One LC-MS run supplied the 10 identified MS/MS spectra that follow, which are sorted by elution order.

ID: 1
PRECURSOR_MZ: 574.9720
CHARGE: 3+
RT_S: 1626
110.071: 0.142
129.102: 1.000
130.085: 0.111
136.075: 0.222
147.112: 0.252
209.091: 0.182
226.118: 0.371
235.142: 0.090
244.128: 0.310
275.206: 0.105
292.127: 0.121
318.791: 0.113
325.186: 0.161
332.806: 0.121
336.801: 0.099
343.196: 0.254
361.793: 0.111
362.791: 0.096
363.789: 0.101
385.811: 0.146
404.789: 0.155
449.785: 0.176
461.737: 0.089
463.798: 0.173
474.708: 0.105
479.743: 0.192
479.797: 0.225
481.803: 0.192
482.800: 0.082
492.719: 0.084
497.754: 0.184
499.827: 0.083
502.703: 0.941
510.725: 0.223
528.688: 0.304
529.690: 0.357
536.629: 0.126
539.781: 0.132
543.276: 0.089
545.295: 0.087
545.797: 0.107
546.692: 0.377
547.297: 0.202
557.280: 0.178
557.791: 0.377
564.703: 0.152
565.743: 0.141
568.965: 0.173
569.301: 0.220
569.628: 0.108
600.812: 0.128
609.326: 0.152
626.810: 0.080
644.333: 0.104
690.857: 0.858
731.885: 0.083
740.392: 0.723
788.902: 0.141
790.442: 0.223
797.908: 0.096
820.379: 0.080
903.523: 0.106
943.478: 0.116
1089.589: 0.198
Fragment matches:
* 129.102 = y(1)-H2O+
* 130.085 = y(1)-NH3+
* 136.075 = imm(Y)
* 147.112 = y(1)+
* 226.118 = b(2)-H2O+
* 244.128 = b(2)+
* 275.206 = y(2)+
* 325.186 = b(3)-H2O+
* 343.196 = b(3)+
* 536.629 = y(13)+++
* 545.295 = y(9)++
* 545.797 = y(9)++ isotope
* 568.965 = prec-H2O+++
* 569.301 = prec-NH3+++
* 600.812 = y(10)-NH3++
* 609.326 = y(10)++
* 690.857 = y(11)++
* 731.885 = y(12)-NH3++
* 740.392 = y(12)++
* 788.902 = b(13)++
* 790.442 = y(6)+
* 820.379 = b(7)+
* 903.523 = y(7)+
* 1089.589 = y(9)+
Best candidate: DKVYQGEITEREKK
Confidence: high, 99%
Bonds covered: 9 of 13 | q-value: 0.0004 | Observed mass: 1721.894 Da

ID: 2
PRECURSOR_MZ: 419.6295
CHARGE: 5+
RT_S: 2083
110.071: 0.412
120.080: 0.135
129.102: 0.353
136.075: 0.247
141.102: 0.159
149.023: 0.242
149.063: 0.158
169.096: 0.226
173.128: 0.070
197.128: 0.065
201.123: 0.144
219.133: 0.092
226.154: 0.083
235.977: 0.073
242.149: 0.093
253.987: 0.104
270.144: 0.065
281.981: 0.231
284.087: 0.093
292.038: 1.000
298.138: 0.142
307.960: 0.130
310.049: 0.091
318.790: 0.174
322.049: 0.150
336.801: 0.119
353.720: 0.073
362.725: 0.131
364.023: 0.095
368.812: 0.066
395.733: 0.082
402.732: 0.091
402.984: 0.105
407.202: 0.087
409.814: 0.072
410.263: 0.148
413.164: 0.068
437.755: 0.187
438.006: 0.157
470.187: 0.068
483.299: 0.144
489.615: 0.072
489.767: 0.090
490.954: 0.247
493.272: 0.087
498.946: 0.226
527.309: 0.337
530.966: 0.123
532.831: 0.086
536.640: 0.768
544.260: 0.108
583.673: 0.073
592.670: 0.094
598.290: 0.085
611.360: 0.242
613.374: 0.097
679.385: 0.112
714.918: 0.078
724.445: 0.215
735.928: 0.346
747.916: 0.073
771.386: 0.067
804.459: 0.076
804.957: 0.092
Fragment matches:
* 110.071 = imm(H)
* 136.075 = imm(Y)
* 242.149 = b(2)+
* 298.138 = PAE internal
* 353.720 = b(6)-H2O++
* 362.725 = b(6)++
* 407.202 = YSR internal
* 410.263 = b(7)-H2O++
* 470.187 = y(5)-NH3+
* 483.299 = b(8)++
* 490.954 = b(12)+++
* 532.831 = b(9)++
* 536.640 = b(13)+++
* 544.260 = YSRH internal
* 592.670 = b(15)+++
* 724.445 = b(6)+
* 735.928 = b(12)++
* 804.459 = b(13)++
* 804.957 = b(13)++ isotope
Best candidate: IQRTPKIQVYSRHPAENG
Confidence: fairly high, 90%
Bonds covered: 7 of 17 | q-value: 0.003 | Observed mass: 2093.111 Da

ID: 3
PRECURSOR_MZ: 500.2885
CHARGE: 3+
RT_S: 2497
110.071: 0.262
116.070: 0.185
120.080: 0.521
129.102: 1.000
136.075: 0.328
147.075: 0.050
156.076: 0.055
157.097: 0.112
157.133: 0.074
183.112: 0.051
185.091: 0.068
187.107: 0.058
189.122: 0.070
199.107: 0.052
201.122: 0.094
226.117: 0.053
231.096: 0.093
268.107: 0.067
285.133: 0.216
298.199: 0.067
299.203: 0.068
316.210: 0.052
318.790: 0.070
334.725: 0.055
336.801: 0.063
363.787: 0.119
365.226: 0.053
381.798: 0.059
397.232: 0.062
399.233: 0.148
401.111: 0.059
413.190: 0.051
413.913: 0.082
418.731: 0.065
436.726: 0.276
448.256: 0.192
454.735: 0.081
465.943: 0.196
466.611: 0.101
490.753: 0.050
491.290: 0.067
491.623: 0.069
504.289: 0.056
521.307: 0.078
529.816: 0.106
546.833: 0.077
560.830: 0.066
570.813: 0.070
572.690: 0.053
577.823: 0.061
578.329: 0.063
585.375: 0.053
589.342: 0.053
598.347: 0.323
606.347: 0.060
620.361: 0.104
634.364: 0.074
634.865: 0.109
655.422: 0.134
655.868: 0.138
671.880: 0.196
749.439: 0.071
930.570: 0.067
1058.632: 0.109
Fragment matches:
* 110.071 = imm(H)
* 120.080 = imm(F)
* 129.102 = a(2)+
* 157.097 = b(2)+
* 183.112 = TV-H2O internal
* 187.107 = VS internal
* 189.122 = y(2)+
* 201.122 = TV internal
* 285.133 = FH internal
* 399.233 = y(11)+++
* 413.190 = FHQ internal
* 448.256 = y(12)+++
* 521.307 = y(10)-NH3++
* 529.816 = y(10)++
* 570.813 = b(10)++
* 589.342 = y(11)-H2O++
* 598.347 = y(11)++
* 655.868 = b(12)++
* 671.880 = y(12)++
* 930.570 = y(9)+
* 1058.632 = y(10)+
Best candidate: GVFHQTVSRKVALG
Confidence: high, 99%
Bonds covered: 6 of 13 | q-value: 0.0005 | Observed mass: 1497.844 Da

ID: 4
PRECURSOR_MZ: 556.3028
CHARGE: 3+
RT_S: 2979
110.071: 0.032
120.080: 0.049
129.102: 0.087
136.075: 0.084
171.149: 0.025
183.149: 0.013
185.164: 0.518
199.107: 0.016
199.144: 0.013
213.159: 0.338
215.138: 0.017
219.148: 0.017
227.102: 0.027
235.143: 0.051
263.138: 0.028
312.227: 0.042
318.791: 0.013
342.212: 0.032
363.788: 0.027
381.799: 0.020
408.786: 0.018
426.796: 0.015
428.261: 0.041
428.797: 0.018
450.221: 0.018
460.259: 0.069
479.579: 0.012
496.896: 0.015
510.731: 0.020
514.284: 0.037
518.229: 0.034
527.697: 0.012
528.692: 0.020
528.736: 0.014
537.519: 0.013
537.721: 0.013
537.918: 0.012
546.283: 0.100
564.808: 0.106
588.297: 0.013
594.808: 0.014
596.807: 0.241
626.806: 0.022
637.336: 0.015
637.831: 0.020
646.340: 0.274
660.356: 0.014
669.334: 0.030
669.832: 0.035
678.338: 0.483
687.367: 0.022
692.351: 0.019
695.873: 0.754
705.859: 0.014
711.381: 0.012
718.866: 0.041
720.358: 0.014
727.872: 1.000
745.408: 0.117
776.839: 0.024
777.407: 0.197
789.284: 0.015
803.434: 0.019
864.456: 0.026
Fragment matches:
* 136.075 = imm(Y)
* 171.149 = VV-CO internal
* 185.164 = a(2)+
* 199.144 = VV internal
* 213.159 = b(2)+
* 235.143 = VY-CO internal
* 263.138 = VY internal
* 312.227 = b(3)+
* 342.212 = y(3)-NH3+
* 428.261 = y(8)-CH4SO++
* 460.259 = y(8)++
* 514.284 = y(10)-CH4SO++
* 546.283 = y(10)++
* 564.808 = y(11)-CH4SO++
* 588.297 = y(11)-NH3++
* 596.807 = y(11)++
* 646.340 = y(12)-CH4SO++
* 669.334 = y(12)-H2O++
* 669.832 = y(12)-NH3++
* 678.338 = y(12)++
* 695.873 = y(13)-CH4SO++
* 718.866 = y(13)-H2O++
* 727.872 = y(13)++
* 745.408 = y(14)-CH4SO++
* 777.407 = y(14)++
Best candidate: IVVYTGDRTVM[+15.9949]GRIA
Confidence: fairly high, 90%
Bonds covered: 6 of 14 | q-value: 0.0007 | Observed mass: 1665.887 Da

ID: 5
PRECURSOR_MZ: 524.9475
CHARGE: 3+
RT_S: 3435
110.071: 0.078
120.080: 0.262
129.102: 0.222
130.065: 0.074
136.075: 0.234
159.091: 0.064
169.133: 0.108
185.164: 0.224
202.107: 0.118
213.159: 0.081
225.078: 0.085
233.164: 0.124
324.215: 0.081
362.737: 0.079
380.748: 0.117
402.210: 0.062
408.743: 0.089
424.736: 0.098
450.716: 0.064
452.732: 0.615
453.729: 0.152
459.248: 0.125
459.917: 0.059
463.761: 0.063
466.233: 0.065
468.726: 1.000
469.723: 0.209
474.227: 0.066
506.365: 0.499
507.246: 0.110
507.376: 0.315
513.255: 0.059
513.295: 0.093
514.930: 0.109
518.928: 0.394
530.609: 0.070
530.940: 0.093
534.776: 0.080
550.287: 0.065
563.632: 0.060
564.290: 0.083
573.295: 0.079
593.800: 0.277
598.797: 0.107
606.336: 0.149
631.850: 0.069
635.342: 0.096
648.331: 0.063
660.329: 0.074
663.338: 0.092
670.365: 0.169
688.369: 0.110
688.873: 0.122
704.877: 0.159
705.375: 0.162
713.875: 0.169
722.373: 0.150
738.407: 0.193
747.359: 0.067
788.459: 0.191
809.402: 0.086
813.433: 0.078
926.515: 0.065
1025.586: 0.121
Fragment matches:
* 110.071 = imm(H)
* 136.075 = imm(Y)
* 159.091 = imm(W)
* 185.164 = a(2)+
* 213.159 = b(2)+
* 463.761 = b(8)++
* 513.295 = b(9)++
* 606.336 = b(10)++
* 670.365 = b(11)++
* 704.877 = b(12)-H2O++
* 705.375 = b(12)-H2O++ isotope
* 713.875 = b(12)++
* 926.515 = b(8)+
* 1025.586 = b(9)+
Best candidate: LVGYRISHVWQSAG
Confidence: fairly high, 90%
Bonds covered: 6 of 13 | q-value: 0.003 | Observed mass: 1571.821 Da

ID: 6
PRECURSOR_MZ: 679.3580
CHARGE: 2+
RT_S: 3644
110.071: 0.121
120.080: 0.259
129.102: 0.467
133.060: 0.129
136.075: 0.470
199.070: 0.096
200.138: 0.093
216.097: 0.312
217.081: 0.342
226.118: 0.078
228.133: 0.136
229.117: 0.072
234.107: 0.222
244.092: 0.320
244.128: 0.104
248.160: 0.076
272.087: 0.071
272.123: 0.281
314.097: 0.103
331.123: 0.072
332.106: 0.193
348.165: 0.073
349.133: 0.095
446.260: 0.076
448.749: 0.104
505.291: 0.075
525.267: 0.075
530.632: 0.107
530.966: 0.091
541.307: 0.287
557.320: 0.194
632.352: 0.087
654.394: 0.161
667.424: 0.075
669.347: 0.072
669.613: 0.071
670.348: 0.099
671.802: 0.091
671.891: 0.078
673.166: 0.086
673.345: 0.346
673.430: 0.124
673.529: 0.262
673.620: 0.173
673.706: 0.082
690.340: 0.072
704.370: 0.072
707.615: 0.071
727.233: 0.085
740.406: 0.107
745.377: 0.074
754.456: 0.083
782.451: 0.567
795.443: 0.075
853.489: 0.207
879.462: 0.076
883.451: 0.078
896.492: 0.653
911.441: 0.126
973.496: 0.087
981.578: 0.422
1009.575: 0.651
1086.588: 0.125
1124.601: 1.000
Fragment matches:
* 200.138 = NL-CO internal
* 216.097 = y(2)-H2O+
* 217.081 = y(2)-NH3+
* 228.133 = NL internal
* 229.117 = LD internal
* 234.107 = y(2)+
* 244.092 = DQ internal
* 244.128 = a(3)+
* 272.123 = b(3)+
* 331.123 = y(3)-H2O+
* 332.106 = y(3)-NH3+
* 349.133 = y(3)+
* 448.749 = b(8)++
* 505.291 = b(9)++
* 541.307 = b(5)+
* 654.394 = b(6)+
* 670.348 = prec-H2O++
* 754.456 = a(7)+
* 782.451 = b(7)+
* 879.462 = b(8)-NH3+
* 896.492 = b(8)+
* 973.496 = y(8)+
* 981.578 = a(9)+
* 1009.575 = b(9)+
* 1086.588 = y(9)+
* 1124.601 = b(10)+
Best candidate: DGVLRIQNLDQS
Confidence: high, 99%
Bonds covered: 8 of 11 | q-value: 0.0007 | Observed mass: 1356.701 Da

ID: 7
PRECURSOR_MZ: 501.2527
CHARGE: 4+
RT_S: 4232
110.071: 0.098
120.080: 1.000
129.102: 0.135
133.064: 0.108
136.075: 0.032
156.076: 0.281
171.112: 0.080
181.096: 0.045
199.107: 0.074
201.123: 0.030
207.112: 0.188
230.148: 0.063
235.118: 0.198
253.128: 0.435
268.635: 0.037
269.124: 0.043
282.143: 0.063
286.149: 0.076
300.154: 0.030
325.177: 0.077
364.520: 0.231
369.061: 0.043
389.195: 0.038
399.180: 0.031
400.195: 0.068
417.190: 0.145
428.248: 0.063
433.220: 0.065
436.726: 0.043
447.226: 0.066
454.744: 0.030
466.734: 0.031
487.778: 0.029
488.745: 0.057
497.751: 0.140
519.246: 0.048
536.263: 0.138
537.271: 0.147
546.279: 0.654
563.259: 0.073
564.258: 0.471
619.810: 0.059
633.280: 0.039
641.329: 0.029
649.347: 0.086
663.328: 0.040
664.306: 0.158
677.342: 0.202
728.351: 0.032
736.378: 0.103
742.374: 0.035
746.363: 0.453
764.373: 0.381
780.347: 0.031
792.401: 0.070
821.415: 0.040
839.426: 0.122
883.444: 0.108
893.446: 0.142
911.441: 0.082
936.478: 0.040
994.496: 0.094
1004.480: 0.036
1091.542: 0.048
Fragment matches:
* 110.071 = imm(H)
* 120.080 = imm(F)
* 136.075 = imm(Y)
* 156.076 = y(1)+
* 171.112 = PT-CO internal
* 181.096 = PT-H2O internal
* 199.107 = PT internal
* 201.123 = LS internal
* 230.148 = TK internal
* 235.118 = y(2)-H2O+
* 253.128 = y(2)+
* 269.124 = b(2)-NH3+
* 282.143 = PTT-H2O internal
* 286.149 = b(2)+
* 300.154 = PTT internal
* 364.520 = y(9)+++
* 389.195 = a(3)+
* 399.180 = b(3)-H2O+
* 400.195 = y(3)+
* 417.190 = b(3)+
* 428.248 = PTTK internal
* 447.226 = y(7)++
* 488.745 = y(8)-H2O++
* 497.751 = y(8)++
* 536.263 = a(4)+
* 537.271 = y(9)-H2O++
* 546.279 = y(9)++
* 563.259 = y(4)+
* 564.258 = b(4)+
* 619.810 = y(10)++
* 649.347 = a(5)+
* 663.328 = y(11)++
* 664.306 = y(5)+
* 677.342 = b(5)+
* 736.378 = a(6)+
* 746.363 = b(6)-H2O+
* 764.373 = b(6)+
* 792.401 = y(6)+
* 883.444 = a(7)+
* 893.446 = y(7)+
* 911.441 = b(7)+
* 994.496 = y(8)+
* 1091.542 = y(9)+
Best candidate: ERMFLSFPTTKTYFPH
Confidence: high, 99%
Bonds covered: 14 of 15 | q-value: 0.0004 | Observed mass: 2000.982 Da

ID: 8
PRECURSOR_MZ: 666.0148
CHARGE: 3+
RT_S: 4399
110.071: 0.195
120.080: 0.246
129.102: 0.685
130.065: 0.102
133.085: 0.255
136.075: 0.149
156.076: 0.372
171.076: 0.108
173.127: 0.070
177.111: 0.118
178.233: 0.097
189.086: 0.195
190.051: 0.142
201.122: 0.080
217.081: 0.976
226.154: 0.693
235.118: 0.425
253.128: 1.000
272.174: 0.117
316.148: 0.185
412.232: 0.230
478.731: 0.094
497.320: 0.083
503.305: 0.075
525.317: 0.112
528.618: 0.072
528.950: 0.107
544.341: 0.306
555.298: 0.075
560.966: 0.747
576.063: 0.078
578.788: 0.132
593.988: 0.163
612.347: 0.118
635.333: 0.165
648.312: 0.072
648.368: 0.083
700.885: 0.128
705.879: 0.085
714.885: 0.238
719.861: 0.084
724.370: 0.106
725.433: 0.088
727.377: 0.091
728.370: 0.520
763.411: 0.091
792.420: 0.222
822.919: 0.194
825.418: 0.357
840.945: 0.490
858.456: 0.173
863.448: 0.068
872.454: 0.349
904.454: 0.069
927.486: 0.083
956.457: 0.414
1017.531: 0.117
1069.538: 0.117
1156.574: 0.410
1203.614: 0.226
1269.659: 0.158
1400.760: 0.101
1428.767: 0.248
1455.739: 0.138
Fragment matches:
* 110.071 = imm(H)
* 156.076 = y(1)+
* 173.127 = IS-CO internal
* 189.086 = a(2)+
* 201.122 = IS internal
* 217.081 = b(2)+
* 226.154 = PK internal
* 235.118 = y(2)-H2O+
* 253.128 = y(2)+
* 316.148 = b(3)+
* 412.232 = PKW internal
* 478.731 = y(8)++
* 525.317 = PKWI internal
* 560.966 = y(14)+++
* 578.788 = y(10)++
* 593.988 = y(15)+++
* 612.347 = PKWIS internal
* 635.333 = y(11)++
* 719.861 = y(12)-NH3++
* 724.370 = y(6)+
* 725.433 = PKWISI internal
* 727.377 = b(6)+
* 728.370 = y(12)++
* 792.420 = y(13)++
* 822.919 = b(14)++
* 825.418 = y(7)+
* 840.945 = y(14)++
* 863.448 = b(15)-H2O++
* 872.454 = b(15)++
* 927.486 = b(8)+
* 956.457 = y(8)+
* 1069.538 = y(9)+
* 1156.574 = y(10)+
* 1269.659 = y(11)+
* 1455.739 = y(12)+
Best candidate: TDVPKWISIMTERSVPH
Confidence: high, 99%
Bonds covered: 13 of 16 | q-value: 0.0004 | Observed mass: 1995.023 Da

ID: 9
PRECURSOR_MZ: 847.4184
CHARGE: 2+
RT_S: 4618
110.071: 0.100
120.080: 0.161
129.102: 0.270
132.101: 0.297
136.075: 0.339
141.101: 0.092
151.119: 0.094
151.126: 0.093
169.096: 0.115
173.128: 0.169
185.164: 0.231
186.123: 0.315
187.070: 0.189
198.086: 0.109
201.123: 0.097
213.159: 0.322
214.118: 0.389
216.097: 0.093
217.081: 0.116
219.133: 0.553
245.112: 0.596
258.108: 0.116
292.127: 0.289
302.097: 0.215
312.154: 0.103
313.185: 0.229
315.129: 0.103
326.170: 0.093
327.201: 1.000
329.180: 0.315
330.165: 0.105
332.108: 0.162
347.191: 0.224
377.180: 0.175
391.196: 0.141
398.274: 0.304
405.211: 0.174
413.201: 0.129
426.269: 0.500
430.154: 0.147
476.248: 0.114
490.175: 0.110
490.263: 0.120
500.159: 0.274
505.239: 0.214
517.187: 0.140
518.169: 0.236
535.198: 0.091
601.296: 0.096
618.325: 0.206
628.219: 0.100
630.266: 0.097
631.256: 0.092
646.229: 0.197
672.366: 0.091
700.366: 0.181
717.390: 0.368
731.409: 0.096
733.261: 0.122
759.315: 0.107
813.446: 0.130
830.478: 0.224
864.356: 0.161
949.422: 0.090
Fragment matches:
* 132.101 = y(1)+
* 136.075 = imm(Y)
* 185.164 = a(2)+
* 186.123 = VN-CO internal
* 187.070 = GE internal
* 198.086 = QS-H2O internal
* 201.123 = y(2)-H2O+
* 213.159 = b(2)+
* 214.118 = VN internal
* 216.097 = QS internal
* 217.081 = SE internal
* 219.133 = y(2)+
* 258.108 = EQ internal
* 292.127 = YQ internal
* 302.097 = EDG internal
* 313.185 = VNV internal
* 315.129 = GEQ internal
* 327.201 = b(3)+
* 329.180 = y(3)-H2O+
* 330.165 = y(3)-NH3+
* 332.108 = SED internal
* 347.191 = y(3)+
* 377.180 = NVY internal
* 391.196 = VYQ internal
* 398.274 = a(4)+
* 405.211 = YQI internal
* 426.269 = b(4)+
* 430.154 = DGEQ internal
* 476.248 = VNVY internal
* 505.239 = NVYQ internal
* 630.266 = y(6)-H2O+
* 631.256 = y(6)-NH3+
* 700.366 = b(6)-NH3+
* 717.390 = b(6)+
* 759.315 = y(7)-H2O+
* 813.446 = b(7)-NH3+
* 830.478 = b(7)+
* 864.356 = y(8)+
Best candidate: IVNVYQISEDGEQSL
Confidence: high, 99%
Bonds covered: 8 of 14 | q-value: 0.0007 | Observed mass: 1692.822 Da

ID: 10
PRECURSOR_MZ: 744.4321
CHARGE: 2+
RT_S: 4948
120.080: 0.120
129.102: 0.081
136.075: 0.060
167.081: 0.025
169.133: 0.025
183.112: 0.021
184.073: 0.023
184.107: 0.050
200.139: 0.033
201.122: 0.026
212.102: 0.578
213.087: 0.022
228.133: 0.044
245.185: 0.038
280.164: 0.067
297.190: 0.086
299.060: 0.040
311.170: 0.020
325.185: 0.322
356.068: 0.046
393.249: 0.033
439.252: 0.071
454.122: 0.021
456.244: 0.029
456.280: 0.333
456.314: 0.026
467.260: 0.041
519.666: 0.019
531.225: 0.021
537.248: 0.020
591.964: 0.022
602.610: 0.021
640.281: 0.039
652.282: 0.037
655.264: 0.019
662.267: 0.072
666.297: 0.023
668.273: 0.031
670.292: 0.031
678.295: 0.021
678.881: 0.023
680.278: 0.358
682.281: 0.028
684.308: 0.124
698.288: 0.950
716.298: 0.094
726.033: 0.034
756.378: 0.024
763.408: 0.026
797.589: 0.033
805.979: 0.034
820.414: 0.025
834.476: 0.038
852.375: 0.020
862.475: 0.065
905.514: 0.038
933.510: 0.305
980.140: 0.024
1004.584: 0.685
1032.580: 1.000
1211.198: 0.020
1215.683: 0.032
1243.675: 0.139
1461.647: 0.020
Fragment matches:
* 120.080 = imm(F)
* 183.112 = b(2)-H2O+
* 201.122 = b(2)+
* 245.185 = y(2)+
* 311.170 = VPN internal
* 325.185 = PNI internal
* 439.252 = y(4)-NH3+
* 456.280 = y(4)+
* 467.260 = b(9)++
* 678.881 = b(13)++
* 763.408 = b(7)+
* 834.476 = a(8)+
* 862.475 = b(8)+
* 905.514 = a(9)+
* 933.510 = b(9)+
* 1004.584 = a(10)+
* 1032.580 = b(10)+
* 1215.683 = a(12)+
* 1243.675 = b(12)+
Best candidate: LSTRFGTVAVPNIL
Confidence: high, 99%
Bonds covered: 7 of 13 | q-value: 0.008 | Observed mass: 1486.850 Da

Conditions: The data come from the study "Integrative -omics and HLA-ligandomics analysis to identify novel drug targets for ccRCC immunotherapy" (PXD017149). Sample organism: Homo sapiens. Sample conditions: material: tumor tissue; clinical group: clear cell renal cell carcinoma; extract: HLA class II peptides (Tü39 and L243 immunoprecipitation). The workflow contained no protease digestion step. Setup: LTQ Orbitrap, HCD.